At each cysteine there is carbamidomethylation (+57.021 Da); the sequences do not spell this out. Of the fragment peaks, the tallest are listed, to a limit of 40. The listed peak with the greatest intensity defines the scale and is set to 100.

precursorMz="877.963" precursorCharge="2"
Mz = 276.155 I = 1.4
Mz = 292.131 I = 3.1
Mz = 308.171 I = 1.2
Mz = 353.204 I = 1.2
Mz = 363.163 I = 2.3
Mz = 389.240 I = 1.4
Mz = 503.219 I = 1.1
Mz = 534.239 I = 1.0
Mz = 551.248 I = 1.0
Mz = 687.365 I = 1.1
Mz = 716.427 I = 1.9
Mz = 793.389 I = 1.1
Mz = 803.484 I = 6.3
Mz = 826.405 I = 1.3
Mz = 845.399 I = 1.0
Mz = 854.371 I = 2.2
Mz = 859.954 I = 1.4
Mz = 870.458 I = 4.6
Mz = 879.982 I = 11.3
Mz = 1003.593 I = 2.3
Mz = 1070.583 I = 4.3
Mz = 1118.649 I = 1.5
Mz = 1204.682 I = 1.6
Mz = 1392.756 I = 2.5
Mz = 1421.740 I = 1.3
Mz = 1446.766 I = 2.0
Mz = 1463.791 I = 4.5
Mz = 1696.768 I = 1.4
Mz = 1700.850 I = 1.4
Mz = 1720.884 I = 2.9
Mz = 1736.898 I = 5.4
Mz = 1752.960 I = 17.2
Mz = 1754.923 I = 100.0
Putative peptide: YQASTSNTVSK(hib)LLEK (weak, 40%)
Observed mass: 1753.911 Da
Matched peaks:
Mz = 276.155 I = 1.4 label = y2
Mz = 292.131 I = 3.1 label = b2
Mz = 308.171 I = 1.2 label = n/a
Mz = 353.204 I = 1.2 label = n/a
Mz = 363.163 I = 2.3 label = b3
Mz = 389.240 I = 1.4 label = y3
Mz = 503.219 I = 1.1 label = n/a
Mz = 534.239 I = 1.0 label = n/a
Mz = 551.248 I = 1.0 label = b5
Mz = 687.365 I = 1.1 label = n/a
Mz = 716.427 I = 1.9 label = n/a
Mz = 793.389 I = 1.1 label = n/a
Mz = 803.484 I = 6.3 label = y6
Mz = 826.405 I = 1.3 label = n/a
Mz = 845.399 I = 1.0 label = n/a
Mz = 854.371 I = 2.2 label = n/a
Mz = 859.954 I = 1.4 label = n/a
Mz = 870.458 I = 4.6 label = n/a
Mz = 879.982 I = 11.3 label = n/a
Mz = 1003.593 I = 2.3 label = y8
Mz = 1070.583 I = 4.3 label = n/a
Mz = 1118.649 I = 1.5 label = n/a
Mz = 1204.682 I = 1.6 label = y10
Mz = 1392.756 I = 2.5 label = y12
Mz = 1421.740 I = 1.3 label = n/a
Mz = 1446.766 I = 2.0 label = y13-NH3
Mz = 1463.791 I = 4.5 label = y13
Mz = 1696.768 I = 1.4 label = n/a
Mz = 1700.850 I = 1.4 label = n/a
Mz = 1720.884 I = 2.9 label = n/a
Mz = 1736.898 I = 5.4 label = n/a
Mz = 1752.960 I = 17.2 label = n/a
Mz = 1754.923 I = 100.0 label = p

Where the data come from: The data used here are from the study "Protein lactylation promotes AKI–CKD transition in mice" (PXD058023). Organism of origin: Mus musculus. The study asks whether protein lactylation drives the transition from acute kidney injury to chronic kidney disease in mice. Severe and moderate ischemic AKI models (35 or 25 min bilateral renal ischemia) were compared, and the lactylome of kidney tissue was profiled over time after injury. Conditions of this sample: material: kidney. The proteins were cleaved with trypsin. MS used: timsTOF Pro. Note that fragments of known charge are reported as if singly charged.